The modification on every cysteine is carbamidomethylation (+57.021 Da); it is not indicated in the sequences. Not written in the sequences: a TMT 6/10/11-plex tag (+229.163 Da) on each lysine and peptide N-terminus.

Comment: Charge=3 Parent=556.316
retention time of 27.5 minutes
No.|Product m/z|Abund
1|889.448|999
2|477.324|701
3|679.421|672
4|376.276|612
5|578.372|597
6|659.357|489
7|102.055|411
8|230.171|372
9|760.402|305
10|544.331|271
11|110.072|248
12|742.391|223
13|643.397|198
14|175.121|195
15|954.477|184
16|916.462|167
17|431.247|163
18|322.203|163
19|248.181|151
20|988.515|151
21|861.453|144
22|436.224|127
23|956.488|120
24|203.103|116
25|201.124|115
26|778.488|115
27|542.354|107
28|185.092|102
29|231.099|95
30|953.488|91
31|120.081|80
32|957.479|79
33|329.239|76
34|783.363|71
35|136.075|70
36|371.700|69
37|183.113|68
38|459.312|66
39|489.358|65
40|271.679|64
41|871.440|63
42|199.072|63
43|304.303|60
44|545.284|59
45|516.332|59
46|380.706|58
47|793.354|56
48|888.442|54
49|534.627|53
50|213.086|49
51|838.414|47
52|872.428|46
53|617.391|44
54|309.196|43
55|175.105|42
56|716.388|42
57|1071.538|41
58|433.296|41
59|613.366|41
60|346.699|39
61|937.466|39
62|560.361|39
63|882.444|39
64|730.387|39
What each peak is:
mz,ion
102.055,Imm-E
183.113,VT-H2O internal
185.092,TT-H2O internal
201.124,VT internal
203.103,TT internal
213.086,TE-H2O internal
230.171,intact tag
231.099,TE internal
376.276,y1
431.247,b2
459.312,y2-H2O
477.324,y2
516.332,a3
544.331,b3
560.361,y3-H2O
578.372,y3
659.357,b4
679.421,y4
742.391,b5-H2O
760.402,b5
778.488,y5
861.453,a6
871.440,b6-H2O
872.428,b6-NH3
889.448,b6
988.515,b7
Best match: SNLDTEVTTTK (secure)
Modified residues: only the fixed ones; Elemental formula: C65[13C]8H125N15[15N]2O26; Monoisotopic mass: 1665.9191 Da; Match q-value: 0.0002; Protein: Dual E2 ubiquitin-conjugating enzyme/E3 ubiquitin-protein ligase BIRC6 (Birc6, A0A0G2JZ53); Species: Rattus norvegicus; Residues whose order the peaks leave open: S1-N2

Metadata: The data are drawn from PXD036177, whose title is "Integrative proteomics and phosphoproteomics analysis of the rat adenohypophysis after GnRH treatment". Sample: Rattus norvegicus. Experimental condition: material: adenohypophysis; multiplexed conditions: negative control and GnRH (gonadorelin) treated. Proteins were cut into peptides with trypsin. Peptides were fragmented with HCD and the spectra were recorded on Q Exactive HF.